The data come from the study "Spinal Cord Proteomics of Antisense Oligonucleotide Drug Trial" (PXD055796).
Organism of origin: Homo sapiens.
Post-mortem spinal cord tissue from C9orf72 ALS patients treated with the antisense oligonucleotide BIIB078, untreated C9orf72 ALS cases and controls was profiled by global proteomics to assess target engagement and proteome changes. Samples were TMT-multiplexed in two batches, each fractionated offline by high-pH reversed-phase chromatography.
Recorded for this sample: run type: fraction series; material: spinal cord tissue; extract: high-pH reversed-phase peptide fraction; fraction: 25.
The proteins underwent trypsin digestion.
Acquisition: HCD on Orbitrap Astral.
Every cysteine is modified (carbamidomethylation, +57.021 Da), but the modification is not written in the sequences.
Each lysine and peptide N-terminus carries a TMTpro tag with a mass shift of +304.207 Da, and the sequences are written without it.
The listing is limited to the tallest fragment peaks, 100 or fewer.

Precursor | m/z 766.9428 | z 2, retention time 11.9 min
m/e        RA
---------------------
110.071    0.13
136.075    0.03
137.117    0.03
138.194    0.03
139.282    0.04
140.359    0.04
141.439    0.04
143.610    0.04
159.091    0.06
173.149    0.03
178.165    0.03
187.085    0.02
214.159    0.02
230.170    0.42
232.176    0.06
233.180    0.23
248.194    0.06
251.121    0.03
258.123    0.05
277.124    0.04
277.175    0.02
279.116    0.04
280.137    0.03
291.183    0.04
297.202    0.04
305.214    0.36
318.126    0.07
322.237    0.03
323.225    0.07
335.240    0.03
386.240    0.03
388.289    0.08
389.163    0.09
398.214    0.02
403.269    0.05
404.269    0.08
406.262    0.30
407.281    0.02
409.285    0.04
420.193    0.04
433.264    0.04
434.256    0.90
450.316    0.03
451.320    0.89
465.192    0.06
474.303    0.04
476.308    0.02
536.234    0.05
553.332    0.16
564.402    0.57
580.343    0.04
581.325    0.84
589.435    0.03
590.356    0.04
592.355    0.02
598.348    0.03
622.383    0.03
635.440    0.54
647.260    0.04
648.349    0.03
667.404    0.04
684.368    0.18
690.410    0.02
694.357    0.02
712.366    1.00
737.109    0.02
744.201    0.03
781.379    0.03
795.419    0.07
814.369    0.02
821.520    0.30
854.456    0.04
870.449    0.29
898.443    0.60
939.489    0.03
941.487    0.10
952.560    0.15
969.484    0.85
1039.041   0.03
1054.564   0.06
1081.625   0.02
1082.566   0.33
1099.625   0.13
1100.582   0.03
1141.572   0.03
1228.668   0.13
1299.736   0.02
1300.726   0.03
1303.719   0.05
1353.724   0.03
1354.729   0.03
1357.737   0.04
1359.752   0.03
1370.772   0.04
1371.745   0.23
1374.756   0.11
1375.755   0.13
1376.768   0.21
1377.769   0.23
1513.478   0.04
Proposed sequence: EFMWALK, 0.99
Monoisotopic mass: 1531.8718 Da; Precursor error: -0.5 ppm; Share of listed intensity explained: 69%; Cleavages seen: 6 of 6; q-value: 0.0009; Species: Homo sapiens; Precursor neutral mass: 1531.871 Da
Peak assignments:
mz,ion
159.091,immonium W
251.121,internal FM-CO
258.123,internal WA
279.116,internal FM
305.214,cleaved tag
318.126,internal MW
389.163,internal MWA
406.262,a1
434.256,b1
451.320,y1
465.192,internal FMW
536.234,internal FMWA
553.332,a2
564.402,y2
581.325,b2
635.440,y3
684.368,a3
694.357,b3-H2O
712.366,b3
821.520,y4
870.449,a4
898.443,b4
941.487,a5
952.560,y5
969.484,b5
1054.564,a6
1082.566,b6
1099.625,y6